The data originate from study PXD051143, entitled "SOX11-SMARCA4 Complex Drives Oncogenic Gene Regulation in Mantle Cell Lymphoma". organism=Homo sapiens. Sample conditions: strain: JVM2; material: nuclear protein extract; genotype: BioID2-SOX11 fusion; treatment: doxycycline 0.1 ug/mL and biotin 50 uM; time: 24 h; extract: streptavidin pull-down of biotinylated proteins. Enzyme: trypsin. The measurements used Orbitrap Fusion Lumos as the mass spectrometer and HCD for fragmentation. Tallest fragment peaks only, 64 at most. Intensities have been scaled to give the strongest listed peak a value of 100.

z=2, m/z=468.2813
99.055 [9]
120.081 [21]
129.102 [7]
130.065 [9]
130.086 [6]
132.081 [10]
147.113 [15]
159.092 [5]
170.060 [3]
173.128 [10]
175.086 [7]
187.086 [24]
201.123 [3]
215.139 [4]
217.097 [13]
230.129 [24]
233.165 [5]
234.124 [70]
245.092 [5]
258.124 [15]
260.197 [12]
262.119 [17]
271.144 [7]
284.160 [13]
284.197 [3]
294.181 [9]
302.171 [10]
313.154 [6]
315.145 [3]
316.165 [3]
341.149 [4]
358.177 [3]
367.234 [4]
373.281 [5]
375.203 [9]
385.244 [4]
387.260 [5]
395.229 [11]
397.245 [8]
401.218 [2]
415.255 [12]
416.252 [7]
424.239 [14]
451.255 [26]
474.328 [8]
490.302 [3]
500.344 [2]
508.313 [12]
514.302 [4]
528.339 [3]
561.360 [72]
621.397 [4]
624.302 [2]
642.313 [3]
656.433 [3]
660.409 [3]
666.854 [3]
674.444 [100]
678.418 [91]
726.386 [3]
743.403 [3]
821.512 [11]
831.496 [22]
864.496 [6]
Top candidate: NFLSTLIK [very high, 99%]
Chemical formula: C44H74N10O12
Theoretical neutral mass: 934.5488 Da
Share of listed intensity explained: 51%
Cleavages seen: 7 of 7
Protein: Transcription initiation factor TFIID subunit 4 (TAF4, O00268)
Species: Homo sapiens
Observed mass: 934.548 Da
Stretches of unproven order: none
Fragment annotation: 120.081 = imm(F), 129.102 = y1-H2O, 130.086 = y1-NH3, 147.113 = y1, 173.128 = internal LS-CO, 201.123 = internal LS, 215.139 = internal TL, 234.124 = a2, 245.092 = b2-NH3, 260.197 = y2, 262.119 = b2, 284.160 = internal LST-H2O, 302.171 = internal LST, 358.177 = b3-NH3, 373.281 = y3, 375.203 = b3, 415.255 = internal LSTL, 474.328 = y4, 561.360 = y5, 656.433 = y6-H2O, 674.444 = y6, 821.512 = y7